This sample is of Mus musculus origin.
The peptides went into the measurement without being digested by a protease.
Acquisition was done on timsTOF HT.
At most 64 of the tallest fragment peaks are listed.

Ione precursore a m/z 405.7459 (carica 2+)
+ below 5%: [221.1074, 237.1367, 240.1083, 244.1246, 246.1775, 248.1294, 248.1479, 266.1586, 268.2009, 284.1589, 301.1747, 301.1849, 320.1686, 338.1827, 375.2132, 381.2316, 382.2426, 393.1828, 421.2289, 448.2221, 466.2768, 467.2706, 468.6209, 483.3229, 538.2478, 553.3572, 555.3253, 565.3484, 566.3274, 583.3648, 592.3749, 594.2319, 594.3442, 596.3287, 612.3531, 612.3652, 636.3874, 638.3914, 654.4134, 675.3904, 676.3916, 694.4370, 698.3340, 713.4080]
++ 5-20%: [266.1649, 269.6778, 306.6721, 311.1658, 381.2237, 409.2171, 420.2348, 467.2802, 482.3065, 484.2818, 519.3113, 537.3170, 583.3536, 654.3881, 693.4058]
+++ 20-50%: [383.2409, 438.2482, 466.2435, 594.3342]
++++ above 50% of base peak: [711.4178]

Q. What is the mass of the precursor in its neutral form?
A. Evaluating 2 × (m/z − 1.00728) gives 809.477 Da.

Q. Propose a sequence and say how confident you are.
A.
  VGATVHKV - very high, 99%

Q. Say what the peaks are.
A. 246.1775 (y2), 266.1586 (int. HK), 311.1658 (b4-H2O), 320.1686 (int. TVH-H2O), 338.1827 (int. TVH), 383.2409 (y3), 409.2171 (int. ATVH), 466.2768 (int. TVHK), 482.3065 (y4), 565.3484 (y5-H2O), 566.3274 (y5-NH3), 583.3536 (y5), 636.3874 (y6-H2O), 654.3881 (y6), 675.3904 (b7-H2O), 693.4058 (b7), 711.4178 (y7)